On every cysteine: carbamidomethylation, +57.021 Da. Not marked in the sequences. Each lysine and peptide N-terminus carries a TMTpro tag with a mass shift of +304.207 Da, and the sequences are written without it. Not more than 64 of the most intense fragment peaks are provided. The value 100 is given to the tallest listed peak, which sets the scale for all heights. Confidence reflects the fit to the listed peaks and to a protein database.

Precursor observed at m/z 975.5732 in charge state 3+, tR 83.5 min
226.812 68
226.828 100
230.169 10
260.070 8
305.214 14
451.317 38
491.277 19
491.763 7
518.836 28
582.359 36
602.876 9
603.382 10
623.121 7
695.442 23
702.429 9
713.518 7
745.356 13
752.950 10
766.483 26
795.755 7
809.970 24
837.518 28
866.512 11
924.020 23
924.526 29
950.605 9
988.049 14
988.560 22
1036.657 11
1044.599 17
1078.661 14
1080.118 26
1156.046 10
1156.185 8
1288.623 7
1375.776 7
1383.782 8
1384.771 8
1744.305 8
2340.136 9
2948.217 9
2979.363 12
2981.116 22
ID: ADLKPAAQTNIN[+0.9840]QLAAIMK
Confidence: confident
Next best: -
Modifications: deamidation on N12
Monoisotopic mass: 2923.6986 Da
Mass error: -0.3 ppm
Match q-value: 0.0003
Protein match: Putative outer membrane protein (yiaD, Q6MJK7)
Observed mass: 2923.698 Da
Peak assignments: 305.214 (cleaved tag) | 451.317 (y1) | 491.277 (b2) | 518.836 (b4++) | 582.359 (y2) | 602.876 (b6++) | 603.382 (b6++ M+1) | 695.442 (y3) | 702.429 (b8++) | 752.950 (b9++) | 766.483 (y4) | 809.970 (b10++) | 837.518 (y5) | 866.512 (b11++) | 924.020 (b12++) | 924.526 (b12++ M+1) | 950.605 (y6) | 988.049 (b13++) | 988.560 (b13++ M+1) | 1036.657 (b4) | 1044.599 (b14++) | 1078.661 (y7) | 1080.118 (b15++)

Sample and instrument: enzyme=trypsin. These spectra were measured on Orbitrap Fusion Lumos.